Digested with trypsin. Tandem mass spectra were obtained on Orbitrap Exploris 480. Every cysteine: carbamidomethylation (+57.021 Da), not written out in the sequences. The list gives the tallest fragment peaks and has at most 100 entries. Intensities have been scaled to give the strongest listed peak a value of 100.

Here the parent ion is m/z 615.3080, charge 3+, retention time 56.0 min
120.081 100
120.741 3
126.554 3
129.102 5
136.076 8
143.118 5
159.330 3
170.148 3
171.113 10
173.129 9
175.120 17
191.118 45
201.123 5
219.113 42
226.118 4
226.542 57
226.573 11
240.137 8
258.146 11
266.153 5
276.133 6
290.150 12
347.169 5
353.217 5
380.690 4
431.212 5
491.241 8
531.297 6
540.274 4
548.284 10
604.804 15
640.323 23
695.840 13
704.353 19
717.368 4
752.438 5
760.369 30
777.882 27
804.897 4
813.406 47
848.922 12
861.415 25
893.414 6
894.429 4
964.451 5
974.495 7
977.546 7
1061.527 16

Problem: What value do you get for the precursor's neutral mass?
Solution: Take the m/z, subtract 1.00728, multiply what remains by 3, and you get 1842.902 Da.

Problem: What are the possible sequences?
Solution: FAAFQANLATYDEARR
Probability correct: 0.99
Next best: none close

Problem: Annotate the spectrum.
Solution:
  120.081 immonium F
  136.076 immonium Y
  175.120 y1+
  191.118 a2+
  219.113 b2+
  266.153 y4++
  276.133 int FQ
  290.150 b3+
  347.169 int AFQ
  491.241 y8++
  531.297 y4+
  604.804 y10++
  640.323 y11++
  695.840 y12-NH3++
  704.353 y12++
  777.882 y13++
  804.897 y14-NH3++
  813.406 y14++
  848.922 y15++
  893.414 y7-NH3+
  964.451 y8-NH3+

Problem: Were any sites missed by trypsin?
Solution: 1 missed, following R15.

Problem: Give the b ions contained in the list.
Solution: b2 and b3.

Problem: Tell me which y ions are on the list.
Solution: y1, y4, y8, y10, y11, y12, y13, y14 and y15.